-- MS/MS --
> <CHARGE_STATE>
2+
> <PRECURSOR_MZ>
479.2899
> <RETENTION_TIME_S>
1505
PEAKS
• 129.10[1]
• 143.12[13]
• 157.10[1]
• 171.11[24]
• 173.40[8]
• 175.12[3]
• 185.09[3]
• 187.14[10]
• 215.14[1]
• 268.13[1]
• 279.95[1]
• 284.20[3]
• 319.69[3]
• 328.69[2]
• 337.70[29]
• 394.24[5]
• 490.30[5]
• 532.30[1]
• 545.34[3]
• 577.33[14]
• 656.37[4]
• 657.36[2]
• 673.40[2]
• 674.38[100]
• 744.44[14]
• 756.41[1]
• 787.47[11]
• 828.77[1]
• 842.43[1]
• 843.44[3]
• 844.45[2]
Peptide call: AVIPSTITR (99%)
Mods: none
Chemical formula: C42H76N12O13
Error: -0.2 ppm
Cleavages seen: 5 of 8
Protein: Hyaluronan synthase (hyaD2, A0A0D8FWF3)
Protein's organism: Ferrimicrobium acidiphilum
Observed mass: 956.565 Da
Order not shown by the fragments: A1-V2, T6-T8
Peak labels: 674.38 (y6), 337.70 (y6(2+)), 171.11 (b2), 577.33 (y5), 143.12 (a2), 787.47 (y7), 187.14 (int(TI-CO)), 490.30 (y4), 394.24 (y7(2+)), 656.37 (y6-H2O), 284.20 (b3), 175.12 (y1), 185.09 (int(PS)), 657.36 (y6-NH3), 328.69 (y6-H2O(2+)), 215.14 (int(TI)), 157.10 (int(PS-CO))

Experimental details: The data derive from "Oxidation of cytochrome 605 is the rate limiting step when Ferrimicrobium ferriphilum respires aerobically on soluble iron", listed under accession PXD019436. Species: Ferrimicrobium acidiphilum DSM 19497. The sample: run type: fraction series; strain: DSM 19497; material: cells; fraction: basic reverse phase fraction 08. The sample was digested using trypsin. Run on Orbitrap Fusion, fragmented with HCD.